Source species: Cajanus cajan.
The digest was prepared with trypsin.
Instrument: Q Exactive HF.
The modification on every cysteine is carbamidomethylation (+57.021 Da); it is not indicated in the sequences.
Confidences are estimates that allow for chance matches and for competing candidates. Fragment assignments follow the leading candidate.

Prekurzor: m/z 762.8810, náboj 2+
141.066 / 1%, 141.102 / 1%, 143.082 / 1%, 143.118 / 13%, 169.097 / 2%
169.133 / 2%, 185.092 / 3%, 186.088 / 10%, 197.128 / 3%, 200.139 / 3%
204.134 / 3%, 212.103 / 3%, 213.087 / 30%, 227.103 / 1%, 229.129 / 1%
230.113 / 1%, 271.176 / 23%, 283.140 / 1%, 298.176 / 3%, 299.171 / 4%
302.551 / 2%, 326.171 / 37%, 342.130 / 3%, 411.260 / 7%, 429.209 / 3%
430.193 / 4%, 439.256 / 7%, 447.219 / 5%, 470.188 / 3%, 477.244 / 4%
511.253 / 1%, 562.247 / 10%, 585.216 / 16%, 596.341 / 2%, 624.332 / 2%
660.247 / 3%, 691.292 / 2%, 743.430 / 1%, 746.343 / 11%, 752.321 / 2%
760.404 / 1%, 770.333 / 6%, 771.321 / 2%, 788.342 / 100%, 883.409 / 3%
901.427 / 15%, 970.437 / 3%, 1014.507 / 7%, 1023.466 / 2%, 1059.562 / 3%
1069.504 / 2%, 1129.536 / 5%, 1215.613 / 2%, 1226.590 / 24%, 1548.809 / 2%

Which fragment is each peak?
204.134 = y(2), 447.219 = y(4), 562.247 = y(5), 691.292 = y(6), 788.342 = y(7), 901.427 = y(8), 1014.507 = y(9), 1129.536 = y(10), 1226.590 = y(11), 186.088 = b(3), 299.171 = b(4), 511.253 = b(6), 624.332 = b(7), 429.209 = y(4)-H2O, 430.193 = y(4)-NH3, 770.333 = y(7)-H2O, 771.321 = y(7)-NH3, 883.409 = y(8)-H2O, 271.176 = a(4), 596.341 = a(7), 185.092 = int PD-CO, 213.087 = int PD, 227.103 = int PE, 326.171 = int IPD, 342.130 = int PED, 439.256 = int IPDI, 470.188 = int PEDQ, 585.216 = int PEDQD

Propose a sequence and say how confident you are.
AGGIPDIIPEDQDGK
Certainty: 0.99

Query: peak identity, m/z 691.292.
mz=691.292; ion=y(6); description=the last 6 residues (EDQDGK), charge 1+

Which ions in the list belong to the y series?
y2, y4, y5, y6, y7, y8, y9, y10 and y11.